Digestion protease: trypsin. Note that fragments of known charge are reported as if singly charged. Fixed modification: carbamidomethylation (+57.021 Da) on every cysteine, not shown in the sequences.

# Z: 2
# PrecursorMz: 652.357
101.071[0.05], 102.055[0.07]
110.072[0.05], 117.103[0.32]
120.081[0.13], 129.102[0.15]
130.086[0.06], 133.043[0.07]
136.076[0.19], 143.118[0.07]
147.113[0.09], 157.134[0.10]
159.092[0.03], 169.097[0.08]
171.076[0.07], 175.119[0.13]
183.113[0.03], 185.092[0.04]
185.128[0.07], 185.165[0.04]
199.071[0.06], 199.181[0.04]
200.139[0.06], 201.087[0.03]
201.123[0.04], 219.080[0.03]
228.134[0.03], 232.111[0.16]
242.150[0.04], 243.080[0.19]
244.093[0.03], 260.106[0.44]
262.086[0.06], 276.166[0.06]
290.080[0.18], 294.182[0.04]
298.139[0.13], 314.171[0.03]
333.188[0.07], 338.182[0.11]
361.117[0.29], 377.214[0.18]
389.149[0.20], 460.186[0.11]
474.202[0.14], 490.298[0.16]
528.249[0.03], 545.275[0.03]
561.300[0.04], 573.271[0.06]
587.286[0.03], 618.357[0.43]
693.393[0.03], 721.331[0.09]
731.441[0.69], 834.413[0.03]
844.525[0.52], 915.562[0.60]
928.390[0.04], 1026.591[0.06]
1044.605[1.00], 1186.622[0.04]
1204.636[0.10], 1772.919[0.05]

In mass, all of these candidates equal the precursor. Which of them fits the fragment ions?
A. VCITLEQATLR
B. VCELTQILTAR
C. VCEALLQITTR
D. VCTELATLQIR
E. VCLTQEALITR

(C)

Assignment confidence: 99%
Fragment ions:
175.119 → y(1)+
276.166 → y(2)+
377.214 → y(3)+
490.298 → y(4)+
618.357 → y(5)+
731.441 → y(6)+
844.525 → y(7)+
915.562 → y(8)+
1044.605 → y(9)+
1204.636 → y(10)+
260.106 → b(2)+
389.149 → b(3)+
460.186 → b(4)+
573.271 → b(5)+
1026.591 → y(9)-H2O+
1186.622 → y(10)-H2O+
232.111 → a(2)+
545.275 → a(5)+
157.134 → internal-AL-CO
185.128 → internal-AL
201.087 → internal-EA
242.150 → internal-LQ
262.086 → internal-CE-CO
290.080 → internal-CE
314.171 → internal-EAL
361.117 → internal-CEA
474.202 → internal-CEAL
101.071 → immonium Q
102.055 → immonium E
133.043 → immonium C(cam)